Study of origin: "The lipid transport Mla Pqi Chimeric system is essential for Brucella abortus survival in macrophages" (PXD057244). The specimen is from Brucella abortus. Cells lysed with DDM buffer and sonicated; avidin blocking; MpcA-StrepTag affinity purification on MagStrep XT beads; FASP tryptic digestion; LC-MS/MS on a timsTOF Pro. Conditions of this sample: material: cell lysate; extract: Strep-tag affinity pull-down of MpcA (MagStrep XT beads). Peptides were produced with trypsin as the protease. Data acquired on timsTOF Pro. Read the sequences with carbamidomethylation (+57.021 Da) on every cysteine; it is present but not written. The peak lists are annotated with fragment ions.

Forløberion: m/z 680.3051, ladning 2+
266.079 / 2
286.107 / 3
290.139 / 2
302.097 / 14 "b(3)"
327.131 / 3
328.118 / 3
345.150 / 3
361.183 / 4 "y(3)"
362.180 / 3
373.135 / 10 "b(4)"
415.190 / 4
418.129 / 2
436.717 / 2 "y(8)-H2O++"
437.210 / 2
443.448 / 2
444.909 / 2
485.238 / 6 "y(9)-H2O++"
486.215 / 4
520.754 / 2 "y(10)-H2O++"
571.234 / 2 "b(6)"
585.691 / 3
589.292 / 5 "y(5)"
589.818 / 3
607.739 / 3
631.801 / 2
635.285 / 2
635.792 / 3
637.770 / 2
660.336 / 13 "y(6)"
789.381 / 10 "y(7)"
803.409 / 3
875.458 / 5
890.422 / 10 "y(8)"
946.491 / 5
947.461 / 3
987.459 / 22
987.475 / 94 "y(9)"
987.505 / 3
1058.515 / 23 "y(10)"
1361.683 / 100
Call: DGEAPTEADIADR
Match confidence: firm
Not ruled out: none
Mods: none | Theoretical neutral mass: 1358.5950 Da | Error: +0.5 ppm | Matched intensity: 50% | Protein: HutG, formiminoglutamase (hutG, Q579E9) | Species: Brucella abortus | Precursor neutral mass: 1358.596 Da | Stretches of unproven order: D1-E3, D9-I10, A11-R13